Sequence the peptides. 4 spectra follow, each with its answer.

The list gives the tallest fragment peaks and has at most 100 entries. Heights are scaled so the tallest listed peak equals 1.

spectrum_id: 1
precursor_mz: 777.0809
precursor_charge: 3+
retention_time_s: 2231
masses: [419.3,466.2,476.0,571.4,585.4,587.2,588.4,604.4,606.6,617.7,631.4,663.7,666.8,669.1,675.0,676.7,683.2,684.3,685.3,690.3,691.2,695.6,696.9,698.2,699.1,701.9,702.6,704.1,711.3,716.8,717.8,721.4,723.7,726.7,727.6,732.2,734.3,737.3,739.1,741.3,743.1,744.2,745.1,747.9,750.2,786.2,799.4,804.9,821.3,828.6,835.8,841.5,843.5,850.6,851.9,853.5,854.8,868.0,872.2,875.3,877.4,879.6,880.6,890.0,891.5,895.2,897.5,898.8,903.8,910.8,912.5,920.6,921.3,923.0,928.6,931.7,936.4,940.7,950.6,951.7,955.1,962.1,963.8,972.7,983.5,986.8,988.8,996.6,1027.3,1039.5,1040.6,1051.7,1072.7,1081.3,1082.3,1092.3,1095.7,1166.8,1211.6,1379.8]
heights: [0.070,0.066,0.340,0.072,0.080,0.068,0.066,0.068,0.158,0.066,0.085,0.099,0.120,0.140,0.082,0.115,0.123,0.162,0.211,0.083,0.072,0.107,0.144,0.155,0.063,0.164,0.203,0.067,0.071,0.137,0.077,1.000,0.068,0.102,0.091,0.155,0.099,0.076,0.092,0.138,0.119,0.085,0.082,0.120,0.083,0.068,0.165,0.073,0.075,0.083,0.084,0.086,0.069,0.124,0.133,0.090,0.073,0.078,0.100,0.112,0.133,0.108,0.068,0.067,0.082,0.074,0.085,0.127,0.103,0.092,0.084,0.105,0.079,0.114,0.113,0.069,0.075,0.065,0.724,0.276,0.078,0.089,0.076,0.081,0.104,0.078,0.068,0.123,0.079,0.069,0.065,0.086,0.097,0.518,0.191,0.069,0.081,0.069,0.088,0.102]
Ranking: {"PAPGYTPNVVVGQVPPGTNHISK": "90%"}
Elemental formula: C105H165N29O31
Calculated monoisotopic mass: 2328.2226 Da
Mass error: -0.8 ppm
Bond coverage: 9 of 22
Source protein: E3 ubiquitin-protein ligase TRIM33 (Trim33, Q99PP7)
Explained peaks: 466.2 (y4-H2O) | 476.0 (y9^2) | 587.2 (b6) | 684.3 (b7) | 716.8 (y14^2) | 721.4 (y21^3) | 853.5 (y8) | 872.2 (y17^2) | 897.5 (b9) | 950.6 (y9) | 951.7 (y9 iso1) | 996.6 (b10) | 1081.3 (y21^2) | 1092.3 (b22^2) | 1095.7 (b11) | 1379.8 (b14)

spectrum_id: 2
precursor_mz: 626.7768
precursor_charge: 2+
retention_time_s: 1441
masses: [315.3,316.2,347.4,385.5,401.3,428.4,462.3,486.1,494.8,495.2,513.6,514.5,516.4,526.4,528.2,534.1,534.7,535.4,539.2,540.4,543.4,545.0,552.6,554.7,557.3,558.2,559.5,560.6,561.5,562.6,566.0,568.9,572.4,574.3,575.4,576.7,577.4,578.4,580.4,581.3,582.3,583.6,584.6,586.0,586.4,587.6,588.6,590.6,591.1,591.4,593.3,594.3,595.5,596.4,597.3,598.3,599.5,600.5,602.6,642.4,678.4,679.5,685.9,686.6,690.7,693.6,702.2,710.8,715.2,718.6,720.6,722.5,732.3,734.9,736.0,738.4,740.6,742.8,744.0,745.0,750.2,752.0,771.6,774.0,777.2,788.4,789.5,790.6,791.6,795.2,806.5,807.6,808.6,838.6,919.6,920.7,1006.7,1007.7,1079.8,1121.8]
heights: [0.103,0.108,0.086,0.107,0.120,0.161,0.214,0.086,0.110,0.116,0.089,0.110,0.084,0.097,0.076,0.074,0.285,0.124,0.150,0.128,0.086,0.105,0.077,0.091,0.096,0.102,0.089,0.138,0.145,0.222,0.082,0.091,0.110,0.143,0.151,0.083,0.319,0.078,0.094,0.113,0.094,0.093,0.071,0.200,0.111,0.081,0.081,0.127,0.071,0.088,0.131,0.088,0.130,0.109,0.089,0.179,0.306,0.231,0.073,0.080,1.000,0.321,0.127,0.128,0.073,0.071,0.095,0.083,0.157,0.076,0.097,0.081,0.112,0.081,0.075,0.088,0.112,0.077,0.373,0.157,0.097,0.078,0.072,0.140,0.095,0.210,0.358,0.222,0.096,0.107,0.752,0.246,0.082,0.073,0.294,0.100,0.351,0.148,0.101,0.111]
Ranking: {"MN[+0.9840]SLQTDDTAR": "90%"}
Elemental formula: C48H81N15O22S
Calculated monoisotopic mass: 1251.5401 Da
Mass error: -0.9 ppm
Bond coverage: 8 of 10
Explained peaks: 316.2 (b3-H2O) | 347.4 (y3) | 462.3 (y4) | 552.6 (y10-H2O^2) | 561.5 (y10^2) | 575.4 (b5) | 577.4 (y5) | 578.4 (y5 iso1) | 678.4 (y6) | 679.5 (y6 iso1) | 789.5 (y7-NH3) | 790.6 (y7-NH3 iso1) | 806.5 (y7) | 807.6 (y7 iso1) | 919.6 (y8) | 920.7 (y8 iso1) | 1006.7 (y9) | 1007.7 (y9 iso1) | 1121.8 (y10)

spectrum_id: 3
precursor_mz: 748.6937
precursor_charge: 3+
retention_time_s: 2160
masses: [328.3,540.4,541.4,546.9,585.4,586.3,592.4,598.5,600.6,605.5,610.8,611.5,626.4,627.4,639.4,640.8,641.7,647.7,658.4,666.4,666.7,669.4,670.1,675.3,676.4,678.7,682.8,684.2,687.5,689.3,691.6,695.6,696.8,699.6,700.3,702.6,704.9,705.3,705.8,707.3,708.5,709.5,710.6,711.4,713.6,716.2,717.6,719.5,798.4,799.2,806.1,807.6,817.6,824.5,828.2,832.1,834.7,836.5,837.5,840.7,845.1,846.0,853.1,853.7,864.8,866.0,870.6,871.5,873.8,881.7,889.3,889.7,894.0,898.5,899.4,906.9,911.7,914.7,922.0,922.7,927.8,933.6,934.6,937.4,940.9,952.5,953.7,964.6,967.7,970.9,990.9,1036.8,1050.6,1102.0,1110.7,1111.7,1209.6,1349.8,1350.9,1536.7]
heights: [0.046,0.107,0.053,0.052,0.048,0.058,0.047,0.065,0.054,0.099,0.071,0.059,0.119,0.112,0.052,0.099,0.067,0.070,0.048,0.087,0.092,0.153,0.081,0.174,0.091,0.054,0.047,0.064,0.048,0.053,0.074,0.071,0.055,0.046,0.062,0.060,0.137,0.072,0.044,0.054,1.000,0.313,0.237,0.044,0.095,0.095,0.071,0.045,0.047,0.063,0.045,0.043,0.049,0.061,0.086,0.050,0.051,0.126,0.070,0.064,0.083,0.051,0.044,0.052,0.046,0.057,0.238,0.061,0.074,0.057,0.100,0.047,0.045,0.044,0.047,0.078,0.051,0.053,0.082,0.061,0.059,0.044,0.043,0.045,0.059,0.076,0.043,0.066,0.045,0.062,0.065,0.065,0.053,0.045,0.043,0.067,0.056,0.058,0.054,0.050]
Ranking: {"TASSYEGGAGASAVAGAQPAPGGGPR": "90%"}
Elemental formula: C93H146N30O35
Calculated monoisotopic mass: 2243.0567 Da
Mass error: +1.2 ppm
Bond coverage: 10 of 25
Source protein: Transcription factor Atoh1 (Atoh1, P48985)
Explained peaks: 540.4 (y6) | 605.5 (b14^2) | 611.5 (y7) | 639.4 (b6) | 640.8 (b15^2) | 669.4 (b16^2) | 704.9 (b17^2) | 708.5 (y8) | 709.5 (y8 iso1) | 824.5 (b9) | 836.5 (y9) | 837.5 (y9 iso1) | 952.5 (b11) | 964.6 (y11) | 1209.6 (b14) | 1536.7 (b18)

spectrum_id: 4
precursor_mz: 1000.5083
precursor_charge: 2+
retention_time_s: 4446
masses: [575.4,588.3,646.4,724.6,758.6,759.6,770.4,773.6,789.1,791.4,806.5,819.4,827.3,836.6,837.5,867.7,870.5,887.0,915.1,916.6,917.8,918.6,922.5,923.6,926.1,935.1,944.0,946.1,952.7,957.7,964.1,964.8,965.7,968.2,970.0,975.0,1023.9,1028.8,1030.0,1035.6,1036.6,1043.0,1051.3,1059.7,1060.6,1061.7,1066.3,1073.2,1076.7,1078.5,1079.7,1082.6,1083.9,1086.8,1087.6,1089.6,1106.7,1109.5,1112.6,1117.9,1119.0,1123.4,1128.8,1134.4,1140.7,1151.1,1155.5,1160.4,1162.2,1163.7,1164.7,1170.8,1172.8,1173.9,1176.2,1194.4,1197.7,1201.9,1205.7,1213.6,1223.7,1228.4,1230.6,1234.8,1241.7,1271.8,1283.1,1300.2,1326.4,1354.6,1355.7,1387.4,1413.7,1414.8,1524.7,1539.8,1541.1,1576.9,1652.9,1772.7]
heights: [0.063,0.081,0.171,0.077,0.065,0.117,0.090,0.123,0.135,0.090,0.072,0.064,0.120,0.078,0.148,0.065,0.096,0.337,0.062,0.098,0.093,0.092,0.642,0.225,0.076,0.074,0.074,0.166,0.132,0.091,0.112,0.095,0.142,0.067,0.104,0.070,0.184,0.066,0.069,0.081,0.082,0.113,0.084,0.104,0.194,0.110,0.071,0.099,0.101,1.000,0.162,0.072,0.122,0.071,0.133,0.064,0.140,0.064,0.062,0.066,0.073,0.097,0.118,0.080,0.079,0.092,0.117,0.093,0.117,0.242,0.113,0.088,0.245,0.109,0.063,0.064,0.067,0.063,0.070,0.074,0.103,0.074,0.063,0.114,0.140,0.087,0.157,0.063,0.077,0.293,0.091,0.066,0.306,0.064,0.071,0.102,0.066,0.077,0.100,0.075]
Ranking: {"YETLQMAQIYINALSEL": "99%"}
Elemental formula: C90H142N20O29S
Calculated monoisotopic mass: 1998.9972 Da
Mass error: +2.4 ppm
Bond coverage: 8 of 16
Source protein: Transcription factor Atoh1 (Atoh1, P48985)
Termini: one end was not made by the enzyme
Explained peaks: 646.4 (y6) | 759.6 (y7) | 819.4 (b7-H2O) | 837.5 (b7) | 922.5 (y8) | 923.6 (y8 iso1) | 1035.6 (y9) | 1060.6 (b9-H2O) | 1061.7 (b9-H2O iso1) | 1078.5 (b9) | 1079.7 (b9 iso1) | 1163.7 (y10) | 1164.7 (y10 iso1) | 1213.6 (a10) | 1223.7 (b10-H2O) | 1234.8 (y11) | 1241.7 (b10) | 1354.6 (b11) | 1355.7 (b11 iso1) | 1539.8 (b13) | 1652.9 (b14)

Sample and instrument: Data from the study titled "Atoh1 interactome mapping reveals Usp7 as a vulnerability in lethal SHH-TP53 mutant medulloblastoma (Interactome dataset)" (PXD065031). Species: Mus musculus. The study maps the interactome of the proneural transcription factor Atoh1 in Sonic Hedgehog medulloblastoma to find regulators of its stability. Flag-HA tagged Atoh1 complexes were tandem affinity purified from mouse SHH medulloblastoma tumors arising from Atoh1-expressing Ptch1+/- granule neuron progenitors, and the co-purified proteins were identified by mass spectrometry. This identified the deubiquitinase Usp7. enzyme=trypsin. Which instrument and fragmentation? LTQ Orbitrap Velos and CID. Fragment masses are of low resolution, good to about 0.5 m/z.